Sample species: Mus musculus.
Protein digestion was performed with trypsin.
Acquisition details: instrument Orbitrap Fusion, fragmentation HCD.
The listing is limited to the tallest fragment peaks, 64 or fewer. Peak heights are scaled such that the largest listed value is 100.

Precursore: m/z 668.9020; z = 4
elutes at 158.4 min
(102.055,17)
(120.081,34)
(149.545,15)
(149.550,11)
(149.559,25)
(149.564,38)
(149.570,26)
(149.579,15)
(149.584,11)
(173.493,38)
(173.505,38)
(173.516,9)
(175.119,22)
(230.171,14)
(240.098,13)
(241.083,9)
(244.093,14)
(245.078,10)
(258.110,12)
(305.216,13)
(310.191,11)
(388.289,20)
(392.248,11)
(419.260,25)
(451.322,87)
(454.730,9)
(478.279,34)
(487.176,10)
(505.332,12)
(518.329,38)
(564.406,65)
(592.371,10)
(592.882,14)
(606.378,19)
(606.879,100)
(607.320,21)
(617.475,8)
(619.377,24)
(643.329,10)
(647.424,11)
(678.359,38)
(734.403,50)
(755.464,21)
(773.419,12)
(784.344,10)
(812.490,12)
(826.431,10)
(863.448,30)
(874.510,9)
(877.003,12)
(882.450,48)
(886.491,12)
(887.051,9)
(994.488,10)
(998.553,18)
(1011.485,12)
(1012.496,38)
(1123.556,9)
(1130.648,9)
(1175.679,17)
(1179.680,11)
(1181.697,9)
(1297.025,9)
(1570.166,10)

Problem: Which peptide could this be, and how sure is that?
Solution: (tmtpro)-SLSSTK(tmtpro)PTVNEQDLLK(tmtpro), 0.90

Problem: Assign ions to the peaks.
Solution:
ion	m/z
imm E	102.055
whole tag	305.216
b1	392.248
y1	451.322
b2	505.332
y2	564.406
b3	592.371
b6²⁺	606.879
b9²⁺	755.464
b10²⁺	812.490
b11²⁺	877.003
b13²⁺	998.553
Probable second peptide in the scan: (tmtpro)-NVTDEQEGFAEGFVR, charge 3, m/z 668.00; its peaks: y1 175.119, y4 478.279, b2 518.329, y5 607.320, b3 619.377, y6 678.359, b4 734.403, b5 863.448, y8 882.450